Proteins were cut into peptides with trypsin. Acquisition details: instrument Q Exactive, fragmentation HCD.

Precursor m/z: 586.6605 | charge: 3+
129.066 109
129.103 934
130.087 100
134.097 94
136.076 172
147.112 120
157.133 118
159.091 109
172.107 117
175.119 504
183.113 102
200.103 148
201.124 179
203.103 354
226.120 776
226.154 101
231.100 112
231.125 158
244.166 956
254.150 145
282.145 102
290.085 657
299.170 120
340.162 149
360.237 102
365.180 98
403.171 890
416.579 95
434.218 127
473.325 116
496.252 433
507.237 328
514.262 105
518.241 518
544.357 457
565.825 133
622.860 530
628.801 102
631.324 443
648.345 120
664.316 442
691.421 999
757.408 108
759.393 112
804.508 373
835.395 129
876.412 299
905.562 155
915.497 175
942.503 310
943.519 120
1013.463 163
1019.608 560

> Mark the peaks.
a2: 172.107
y1: 175.119
b2: 200.103
b3-NH3: 282.145
b3: 299.170
internal NPQ: 340.162
y2: 360.237
y3: 473.325
b5-H2O: 496.252
b5: 514.262
y4: 544.357
y9-NH3 2+: 565.825
y10 2+: 622.860
y5: 691.421
y6: 804.508
b8-H2O: 835.395
y7: 905.562
y8: 1019.608

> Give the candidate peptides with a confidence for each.
1. QAVTNPQNTLFAIK[Carbamidomethyl]R | good

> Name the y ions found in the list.
y1, y2, y3, y4, y5, y6, y7, y8 and y10.

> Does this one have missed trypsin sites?
None present.

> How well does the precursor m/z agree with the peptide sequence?
theoretical_mz=586.6601; error=+0.7 ppm.

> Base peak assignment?
m/z 691.421 is identified as y5, representing the last 5 residues (FAIKR), charge 1+.